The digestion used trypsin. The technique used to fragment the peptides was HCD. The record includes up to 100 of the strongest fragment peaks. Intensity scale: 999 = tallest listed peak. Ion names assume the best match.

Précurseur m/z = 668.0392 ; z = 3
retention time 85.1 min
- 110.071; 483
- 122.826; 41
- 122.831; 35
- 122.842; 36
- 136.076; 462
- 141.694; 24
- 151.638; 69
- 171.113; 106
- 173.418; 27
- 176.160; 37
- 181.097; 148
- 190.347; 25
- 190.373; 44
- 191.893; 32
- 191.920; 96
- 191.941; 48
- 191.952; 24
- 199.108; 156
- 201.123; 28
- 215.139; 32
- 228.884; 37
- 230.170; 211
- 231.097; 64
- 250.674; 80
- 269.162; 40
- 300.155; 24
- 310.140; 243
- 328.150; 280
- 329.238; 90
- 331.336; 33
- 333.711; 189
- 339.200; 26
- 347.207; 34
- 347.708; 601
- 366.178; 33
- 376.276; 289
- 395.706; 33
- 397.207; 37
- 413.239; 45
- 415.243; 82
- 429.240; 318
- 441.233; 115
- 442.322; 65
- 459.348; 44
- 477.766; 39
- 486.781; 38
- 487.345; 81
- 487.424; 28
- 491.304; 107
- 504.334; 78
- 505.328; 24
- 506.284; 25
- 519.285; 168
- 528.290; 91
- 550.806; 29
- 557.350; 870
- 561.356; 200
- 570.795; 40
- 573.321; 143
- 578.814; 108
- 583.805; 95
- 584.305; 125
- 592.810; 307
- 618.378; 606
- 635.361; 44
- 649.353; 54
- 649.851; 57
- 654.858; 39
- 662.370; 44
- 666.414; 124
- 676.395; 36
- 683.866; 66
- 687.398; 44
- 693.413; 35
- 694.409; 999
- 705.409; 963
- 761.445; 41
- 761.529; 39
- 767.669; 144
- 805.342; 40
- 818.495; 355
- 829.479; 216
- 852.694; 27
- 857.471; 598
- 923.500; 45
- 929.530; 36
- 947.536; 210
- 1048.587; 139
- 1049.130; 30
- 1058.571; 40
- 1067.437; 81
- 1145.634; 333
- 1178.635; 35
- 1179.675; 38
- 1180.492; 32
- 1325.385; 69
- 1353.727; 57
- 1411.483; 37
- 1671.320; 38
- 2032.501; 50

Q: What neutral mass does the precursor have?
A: From (m/z − 1.00728) × 3 we get 2001.096 Da.

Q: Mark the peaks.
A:
ion	m/z
y1	376.276
y2	504.334
y3	561.356
y4	618.378
y5	705.409
y6	818.495
y7	947.536
y8	1048.587
y9	1145.634
y9 2+	573.321
y10 2+	654.858
b1	329.238
b2	442.322
b3	557.350
b4	694.409
b4 2+	347.708
b5	857.471
b5 2+	429.240
b6 2+	477.766
b7 2+	528.290
b8 2+	592.810
b9 2+	649.353
y5-H2O	687.398
y7-H2O	929.530
b4-H2O	676.395
b7-H2O 2+	519.285
b8-H2O 2+	583.805
b10-H2O 2+	683.866
a4	666.414
a5	829.479
int. PT-CO	171.113
int. PT-H2O	181.097
int. PT	199.108
int. LS	201.123
int. TE	231.097
int. PTE-H2O	310.140
int. PTE	328.150
int. LDH	366.178
int. PTEL	441.233
immonium H	110.071
immonium Y	136.076
tag ion	230.170
b8-H2O 2+ isotope	584.305
b9 2+ isotope	649.851

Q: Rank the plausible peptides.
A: (tmt)-VLDHYPTELSGGQK(tmt)
Probability: 99%

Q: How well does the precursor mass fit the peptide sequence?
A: Since the calculated m/z is 668.0385, the error works out to +1.0 ppm.

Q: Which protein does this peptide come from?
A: ABC transporter ATP-binding protein (HWN39_11780, A0A0D6U990), residues 140 to 153; it is shared, with other genes numbering 3.